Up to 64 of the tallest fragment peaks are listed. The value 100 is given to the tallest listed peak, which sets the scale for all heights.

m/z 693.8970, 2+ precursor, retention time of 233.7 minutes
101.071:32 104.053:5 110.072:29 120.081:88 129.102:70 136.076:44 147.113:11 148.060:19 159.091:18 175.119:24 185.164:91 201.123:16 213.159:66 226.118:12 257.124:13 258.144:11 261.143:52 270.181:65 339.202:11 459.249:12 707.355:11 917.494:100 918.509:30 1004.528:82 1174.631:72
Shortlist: {"VLGLSPLQAFWR": "very high, 99%"}
PTMs: none
Molecular formula: C67H103N17O15
Calculated mass: 1385.7820 Da
Matched intensity: 71%
Cleavages seen: 6 of 11
Protein's organism: Pseudomonas putida
Order taken from the database: V1-L2, P6-L7, Q8-W11
Peak labels:
  101.071 imm. Q
  120.081 imm. F
  159.091 imm. W
  175.119 y1
  185.164 a2
  201.123 internal LS
  213.159 b2
  258.144 internal GLS
  270.181 b3
  339.202 internal PLQ
  459.249 y7²⁺
  707.355 y5
  917.494 y7
  1004.528 y8
  1174.631 y10

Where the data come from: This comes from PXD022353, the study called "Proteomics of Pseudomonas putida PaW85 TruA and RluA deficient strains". Biological source: Pseudomonas putida KT2440. The sample: strain: PaW85 (KT2440 isogenic); material: whole cells; genotype: truA deletion; medium: M9 glucose + casamino acids; time: mid-log phase. Enzyme: trypsin. Run on LTQ Orbitrap XL.